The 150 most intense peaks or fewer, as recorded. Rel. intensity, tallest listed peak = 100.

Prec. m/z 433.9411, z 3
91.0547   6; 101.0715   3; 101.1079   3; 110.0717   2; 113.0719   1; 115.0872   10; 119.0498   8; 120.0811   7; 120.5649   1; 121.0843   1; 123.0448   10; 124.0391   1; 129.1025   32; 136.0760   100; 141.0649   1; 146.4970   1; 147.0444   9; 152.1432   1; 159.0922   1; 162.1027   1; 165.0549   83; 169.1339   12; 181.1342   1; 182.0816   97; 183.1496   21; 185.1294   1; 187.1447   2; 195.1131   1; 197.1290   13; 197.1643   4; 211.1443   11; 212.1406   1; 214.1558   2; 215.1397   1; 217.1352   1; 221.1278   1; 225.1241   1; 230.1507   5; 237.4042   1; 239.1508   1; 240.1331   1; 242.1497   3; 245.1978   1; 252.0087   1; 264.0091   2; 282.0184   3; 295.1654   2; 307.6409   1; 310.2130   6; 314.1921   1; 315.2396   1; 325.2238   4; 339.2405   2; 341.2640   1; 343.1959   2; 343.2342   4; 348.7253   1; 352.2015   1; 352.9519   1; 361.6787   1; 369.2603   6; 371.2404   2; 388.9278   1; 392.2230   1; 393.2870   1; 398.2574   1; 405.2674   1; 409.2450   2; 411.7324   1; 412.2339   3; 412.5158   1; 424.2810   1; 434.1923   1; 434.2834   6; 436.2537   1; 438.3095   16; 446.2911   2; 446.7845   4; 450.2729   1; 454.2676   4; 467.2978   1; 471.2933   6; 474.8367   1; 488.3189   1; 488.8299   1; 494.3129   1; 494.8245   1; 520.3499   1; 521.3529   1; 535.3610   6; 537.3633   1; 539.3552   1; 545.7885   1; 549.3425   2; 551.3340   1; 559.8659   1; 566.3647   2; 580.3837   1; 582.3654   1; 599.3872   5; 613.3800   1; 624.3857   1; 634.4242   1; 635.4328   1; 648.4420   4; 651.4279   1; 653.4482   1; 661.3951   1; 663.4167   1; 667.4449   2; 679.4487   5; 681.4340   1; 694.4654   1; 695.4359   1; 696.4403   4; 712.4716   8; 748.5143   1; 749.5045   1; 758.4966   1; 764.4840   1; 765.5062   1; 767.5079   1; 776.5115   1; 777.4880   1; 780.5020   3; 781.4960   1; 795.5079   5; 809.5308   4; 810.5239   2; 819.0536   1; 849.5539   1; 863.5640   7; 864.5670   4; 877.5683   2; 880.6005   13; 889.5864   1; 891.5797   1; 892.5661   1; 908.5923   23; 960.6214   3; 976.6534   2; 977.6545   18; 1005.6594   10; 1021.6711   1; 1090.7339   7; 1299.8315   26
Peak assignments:
- 101.07: Q immonium
- 101.11: a1
- 136.08: Y immonium
- 182.08: y1
- 212.14: b2-H2O
- 230.15: b2
- 295.17: y2
- 310.21: int. PVL
- 315.24: a3
- 325.22: b3-H2O
- 343.20: int. TLQ
- 343.23: b3
- 348.73: b6²⁺
- 398.26: b7²⁺
- 438.31: int. KPVL
- 446.29: b8-NH3²⁺
- 454.27: b4-NH3
- 467.30: int. LQKP
- 471.29: b4
- 520.35: int. PVLPL
- 521.35: int. PVLPL M+1
- 559.87: b10²⁺
- 582.37: b5-NH3
- 599.39: b5
- 696.44: b6
- 795.51: b7
- 880.60: a8
- 908.59: b8
Likeliest peptide: KTLQKPVLPLY 99%
PTMs: none | Explained intensity: 41% | Backbone bonds with an ion: 9 of 10 | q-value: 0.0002 | Neutral mass: 1298.801 Da

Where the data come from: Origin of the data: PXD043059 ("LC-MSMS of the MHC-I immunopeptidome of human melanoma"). The analysed material came from Homo sapiens. Recorded for this sample: extract: MHC class I immunoprecipitated peptides. Protease treatment was omitted before the peptides were measured. Instrument: orbitrap.